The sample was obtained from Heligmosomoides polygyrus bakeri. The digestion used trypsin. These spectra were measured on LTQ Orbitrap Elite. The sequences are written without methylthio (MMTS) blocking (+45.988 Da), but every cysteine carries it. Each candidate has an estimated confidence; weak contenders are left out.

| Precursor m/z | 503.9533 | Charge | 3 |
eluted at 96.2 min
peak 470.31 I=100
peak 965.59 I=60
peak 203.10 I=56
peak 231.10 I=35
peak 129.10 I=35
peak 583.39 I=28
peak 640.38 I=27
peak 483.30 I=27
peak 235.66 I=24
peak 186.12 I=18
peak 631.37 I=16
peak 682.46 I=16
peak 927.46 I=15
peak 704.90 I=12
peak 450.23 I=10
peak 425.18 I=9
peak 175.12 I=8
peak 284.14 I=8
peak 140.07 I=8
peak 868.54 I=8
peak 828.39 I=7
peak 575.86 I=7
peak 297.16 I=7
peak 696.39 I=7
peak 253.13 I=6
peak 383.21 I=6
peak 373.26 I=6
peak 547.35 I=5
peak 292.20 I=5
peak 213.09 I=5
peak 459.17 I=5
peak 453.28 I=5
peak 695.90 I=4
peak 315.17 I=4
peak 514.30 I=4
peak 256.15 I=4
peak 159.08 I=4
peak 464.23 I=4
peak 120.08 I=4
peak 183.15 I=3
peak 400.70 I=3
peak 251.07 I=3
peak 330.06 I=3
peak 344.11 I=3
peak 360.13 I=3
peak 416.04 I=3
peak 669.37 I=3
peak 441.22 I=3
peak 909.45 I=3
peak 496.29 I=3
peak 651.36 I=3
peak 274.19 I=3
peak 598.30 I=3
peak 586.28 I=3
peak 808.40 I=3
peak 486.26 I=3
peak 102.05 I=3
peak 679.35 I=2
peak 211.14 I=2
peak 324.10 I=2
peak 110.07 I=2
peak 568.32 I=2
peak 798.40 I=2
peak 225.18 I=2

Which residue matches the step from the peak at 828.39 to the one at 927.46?
The distance between the peaks is 99.07, which fits the residue mass of valine (V), 99.07.

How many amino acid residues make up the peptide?
It contains 13 residues.

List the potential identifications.
TEEGKPWVLPVVR - firm, 99%

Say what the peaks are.
immonium E at 102.05, y1 at 175.12, int. LP-28 at 183.15, a2 at 203.10, int. LP at 211.14, b2 at 231.10, y4^2 at 235.66, int. PW-28 at 256.15, y2 at 274.19, int. PW at 284.14, int. EGK-18 at 297.16, int. EGK at 315.17, y3 at 373.26, int. PWV at 383.21, y4-17 at 453.28, b8^2 at 464.23, y4 at 470.31, y8^2 at 483.30, int. PWVL at 496.29, y9^2 at 547.35, y10^2 at 575.86, y5 at 583.39, y11-18^2 at 631.37, y11^2 at 640.38, y6 at 682.46, y12-18^2 at 695.90, y12-17^2 at 696.39, y12^2 at 704.90, b7 at 828.39, y7 at 868.54, b8-18 at 909.45, b8 at 927.46, y8 at 965.59

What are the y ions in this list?
y1, y2, y3, y4, y5, y6, y7, y8, y9, y10, y11 and y12.

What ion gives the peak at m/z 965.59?
m/z 965.59 is identified as y8, representing the last 8 residues (PWVLPVVR), charge 1+.

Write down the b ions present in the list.
b2, b7 and b8.